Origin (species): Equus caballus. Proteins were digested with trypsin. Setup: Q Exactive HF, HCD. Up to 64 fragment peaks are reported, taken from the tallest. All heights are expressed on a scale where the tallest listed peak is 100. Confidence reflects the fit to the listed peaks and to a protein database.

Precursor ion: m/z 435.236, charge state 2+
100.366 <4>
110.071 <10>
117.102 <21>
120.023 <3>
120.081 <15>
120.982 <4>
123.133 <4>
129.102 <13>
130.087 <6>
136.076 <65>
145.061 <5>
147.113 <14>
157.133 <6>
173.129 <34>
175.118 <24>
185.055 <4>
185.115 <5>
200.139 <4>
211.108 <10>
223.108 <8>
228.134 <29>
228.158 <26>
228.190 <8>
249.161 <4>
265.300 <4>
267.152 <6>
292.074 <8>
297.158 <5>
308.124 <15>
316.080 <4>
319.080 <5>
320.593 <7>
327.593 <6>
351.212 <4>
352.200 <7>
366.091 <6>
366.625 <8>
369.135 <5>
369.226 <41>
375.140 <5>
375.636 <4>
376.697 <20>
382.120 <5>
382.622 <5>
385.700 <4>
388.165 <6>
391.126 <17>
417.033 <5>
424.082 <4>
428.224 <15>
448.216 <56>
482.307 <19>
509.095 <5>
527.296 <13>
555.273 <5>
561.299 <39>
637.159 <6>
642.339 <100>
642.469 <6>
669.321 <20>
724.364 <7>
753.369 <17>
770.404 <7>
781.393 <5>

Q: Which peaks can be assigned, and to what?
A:
m/z 175.12: y1
m/z 369.23: y3
m/z 482.31: y4
m/z 642.34: y5
m/z 770.40: y6
m/z 385.70: y6(2+)
m/z 228.13: b2
m/z 388.17: b3
m/z 351.21: y3-18
m/z 352.20: y3-17
m/z 753.37: y6-17
m/z 211.11: b2-17
m/z 200.14: a2

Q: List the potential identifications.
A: VQC(cam)LPPR 0.99
Probable co-eluting peptide: SGYLGSER [z=2] - b2 145.06, b3 308.12, y4 448.22, y5 561.30, y6 724.36